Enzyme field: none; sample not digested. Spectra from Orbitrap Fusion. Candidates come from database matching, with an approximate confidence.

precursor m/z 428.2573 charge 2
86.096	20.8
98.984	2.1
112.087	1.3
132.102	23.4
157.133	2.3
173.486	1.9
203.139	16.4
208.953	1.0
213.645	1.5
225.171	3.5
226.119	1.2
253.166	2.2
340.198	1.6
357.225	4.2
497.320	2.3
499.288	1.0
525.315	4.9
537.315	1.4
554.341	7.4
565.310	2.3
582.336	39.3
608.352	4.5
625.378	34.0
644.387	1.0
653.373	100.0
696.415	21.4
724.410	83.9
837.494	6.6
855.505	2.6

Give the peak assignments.
132.102 -> y1, 203.139 -> y2, 499.288 -> y6, 357.225 -> b3, 525.315 -> b5, 582.336 -> b6, 653.373 -> b7, 724.410 -> b8, 253.166 -> b2-NH3, 340.198 -> b3-NH3, 565.310 -> b6-NH3, 497.320 -> a5, 554.341 -> a6, 625.378 -> a7, 696.415 -> a8, 855.505 -> parent, 226.119 -> int PAG, 86.096 -> imm. L/I, 112.087 -> imm. R-NH3

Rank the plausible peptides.
RLSPAGAAL
Estimated probability: 0.99

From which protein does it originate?
Signal peptide peptidase-like 2A (SPPL2A, Q8TCT8), residues 6 to 14.

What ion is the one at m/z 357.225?
m/z 357.225 is identified as b3, representing the first 3 residues (RLS), charge 1+.

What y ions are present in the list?
y1, y2 and y6.